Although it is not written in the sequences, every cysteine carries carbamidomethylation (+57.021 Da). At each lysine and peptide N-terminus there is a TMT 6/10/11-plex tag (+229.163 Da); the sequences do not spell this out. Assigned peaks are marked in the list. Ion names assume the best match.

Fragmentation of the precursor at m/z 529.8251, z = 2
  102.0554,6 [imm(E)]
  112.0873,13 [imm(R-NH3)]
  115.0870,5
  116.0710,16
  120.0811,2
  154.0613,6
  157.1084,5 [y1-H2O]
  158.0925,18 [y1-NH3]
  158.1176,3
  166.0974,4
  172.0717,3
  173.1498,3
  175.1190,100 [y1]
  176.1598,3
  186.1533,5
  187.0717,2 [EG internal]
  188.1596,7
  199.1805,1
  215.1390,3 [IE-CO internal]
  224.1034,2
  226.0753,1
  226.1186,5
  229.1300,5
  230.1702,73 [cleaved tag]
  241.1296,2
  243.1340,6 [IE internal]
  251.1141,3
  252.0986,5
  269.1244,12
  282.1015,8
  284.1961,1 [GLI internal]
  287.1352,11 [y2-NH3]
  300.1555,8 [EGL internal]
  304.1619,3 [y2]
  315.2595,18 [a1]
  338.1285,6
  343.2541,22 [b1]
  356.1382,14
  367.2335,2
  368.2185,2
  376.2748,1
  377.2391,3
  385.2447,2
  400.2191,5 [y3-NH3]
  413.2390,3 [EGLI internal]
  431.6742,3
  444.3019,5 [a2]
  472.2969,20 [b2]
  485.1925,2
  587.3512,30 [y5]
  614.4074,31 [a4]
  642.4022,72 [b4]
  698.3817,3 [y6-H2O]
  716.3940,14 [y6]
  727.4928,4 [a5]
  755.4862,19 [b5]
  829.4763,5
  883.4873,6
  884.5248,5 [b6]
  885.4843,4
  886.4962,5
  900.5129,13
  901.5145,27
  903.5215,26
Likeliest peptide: IEGLIER
Est. probability: 85%
Alternative assignments: LEGLLER, 5%
Mass alone cannot separate the I and L versions.
Chemical formula: C44[13C]4H84N11[15N]O14
Theoretical neutral mass: 1057.6334 Da
Precursor neutral mass: 1057.636 Da

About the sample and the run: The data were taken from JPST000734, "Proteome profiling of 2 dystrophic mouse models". The sample material stems from Mus musculus. The sample: strain: C57BL/6 background; material: tibialis anterior muscle; health: mixed: healthy and Duchenne muscular dystrophy models; time: 80 weeks of age; multiplexed genotypes: wild type, mdx, mdx52 (3 mice each); fraction: IEF fraction 49. Digestion: trypsin. The measurements used Q Exactive as the mass spectrometer and HCD for fragmentation.